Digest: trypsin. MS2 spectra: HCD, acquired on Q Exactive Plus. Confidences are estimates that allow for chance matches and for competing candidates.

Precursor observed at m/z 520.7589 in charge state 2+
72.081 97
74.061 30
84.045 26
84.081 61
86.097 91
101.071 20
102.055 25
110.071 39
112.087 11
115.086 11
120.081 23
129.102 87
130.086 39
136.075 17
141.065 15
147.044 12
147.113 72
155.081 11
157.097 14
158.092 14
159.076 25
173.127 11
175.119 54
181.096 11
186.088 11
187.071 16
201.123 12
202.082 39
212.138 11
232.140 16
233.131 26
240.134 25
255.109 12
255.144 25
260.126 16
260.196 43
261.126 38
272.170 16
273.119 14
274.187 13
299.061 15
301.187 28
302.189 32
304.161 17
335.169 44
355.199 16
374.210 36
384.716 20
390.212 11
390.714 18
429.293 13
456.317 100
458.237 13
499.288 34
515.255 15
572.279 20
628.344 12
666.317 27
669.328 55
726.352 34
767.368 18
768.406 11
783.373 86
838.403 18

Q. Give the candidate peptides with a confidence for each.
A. GTVGGPGGPEGR
Confidence in the match: 99%

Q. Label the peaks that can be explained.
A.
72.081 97 imm. V
74.061 30 imm. T
84.045 26 imm. E-18
84.081 61 none
86.097 91 none
101.071 20 none
102.055 25 imm. E
110.071 39 none
112.087 11 imm. R-17
115.086 11 none
120.081 23 none
129.102 87 none
130.086 39 none
136.075 17 none
141.065 15 b2-18
147.044 12 none
147.113 72 none
155.081 11 none
157.097 14 none
158.092 14 y1-17
159.076 25 b2
173.127 11 none
175.119 54 y1
181.096 11 none
186.088 11 none
187.071 16 none
201.123 12 none
202.082 39 none
212.138 11 none
232.140 16 y2
233.131 26 none
240.134 25 b3-18
255.109 12 none
255.144 25 none
260.126 16 none
260.196 43 none
261.126 38 none
272.170 16 none
273.119 14 none
274.187 13 none
299.061 15 none
301.187 28 none
302.189 32 none
304.161 17 none
335.169 44 y7^2+
355.199 16 none
374.210 36 none
384.716 20 none
390.212 11 none
390.714 18 none
429.293 13 none
456.317 100 none
458.237 13 y4
499.288 34 none
515.255 15 y5
572.279 20 y6
628.344 12 none
666.317 27 none
669.328 55 y7
726.352 34 y8
767.368 18 none
768.406 11 none
783.373 86 y9
838.403 18 none